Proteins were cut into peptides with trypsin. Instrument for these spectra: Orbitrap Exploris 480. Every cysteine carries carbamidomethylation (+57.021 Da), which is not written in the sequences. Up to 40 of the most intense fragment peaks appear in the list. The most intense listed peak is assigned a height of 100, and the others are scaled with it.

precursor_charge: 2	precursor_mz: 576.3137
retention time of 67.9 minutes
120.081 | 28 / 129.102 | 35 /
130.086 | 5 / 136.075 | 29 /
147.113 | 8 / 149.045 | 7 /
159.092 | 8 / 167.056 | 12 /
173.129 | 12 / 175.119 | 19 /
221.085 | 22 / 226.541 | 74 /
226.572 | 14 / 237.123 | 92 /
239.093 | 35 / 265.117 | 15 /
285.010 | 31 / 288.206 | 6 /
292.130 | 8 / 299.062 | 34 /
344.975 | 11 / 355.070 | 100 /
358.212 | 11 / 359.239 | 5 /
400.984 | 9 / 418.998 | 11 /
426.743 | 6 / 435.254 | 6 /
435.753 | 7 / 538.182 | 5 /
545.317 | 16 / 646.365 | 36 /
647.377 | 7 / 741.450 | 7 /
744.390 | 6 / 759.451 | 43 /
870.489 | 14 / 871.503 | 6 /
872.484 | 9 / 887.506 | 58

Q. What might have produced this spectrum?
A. TYQLTWAIR 99%

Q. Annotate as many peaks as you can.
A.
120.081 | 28 n/a / 129.102 | 35 n/a /
130.086 | 5 n/a / 136.075 | 29 imm Y /
147.113 | 8 n/a / 149.045 | 7 n/a /
159.092 | 8 imm W / 167.056 | 12 n/a /
173.129 | 12 n/a / 175.119 | 19 y1 /
221.085 | 22 n/a / 226.541 | 74 n/a /
226.572 | 14 n/a / 237.123 | 92 a2 /
239.093 | 35 n/a / 265.117 | 15 b2 /
285.010 | 31 n/a / 288.206 | 6 y2 /
292.130 | 8 int(YQ) / 299.062 | 34 n/a /
344.975 | 11 n/a / 355.070 | 100 n/a /
358.212 | 11 n/a / 359.239 | 5 y3 /
400.984 | 9 n/a / 418.998 | 11 n/a /
426.743 | 6 n/a / 435.254 | 6 y7-H2O 2+ /
435.753 | 7 y7-H2O 2+ M+1 / 538.182 | 5 n/a /
545.317 | 16 y4 / 646.365 | 36 y5 /
647.377 | 7 n/a / 741.450 | 7 n/a /
744.390 | 6 n/a / 759.451 | 43 y6 /
870.489 | 14 y7-NH3 / 871.503 | 6 n/a /
872.484 | 9 n/a / 887.506 | 58 y7

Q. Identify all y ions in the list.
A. y1, y2, y3, y4, y5, y6 and y7.

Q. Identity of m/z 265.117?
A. m/z 265.117, ion b2, the first 2 residues (TY), charge 1+.

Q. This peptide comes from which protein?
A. NAD(P)-binding protein (DAEQUDRAFT_672581, A0A165P5B3, Daedalea quercina), residues 375 to 383 (not unique: other genes encoding it, 1).

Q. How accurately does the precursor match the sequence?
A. m/z (calc) = 576.3140; error = -0.6 ppm.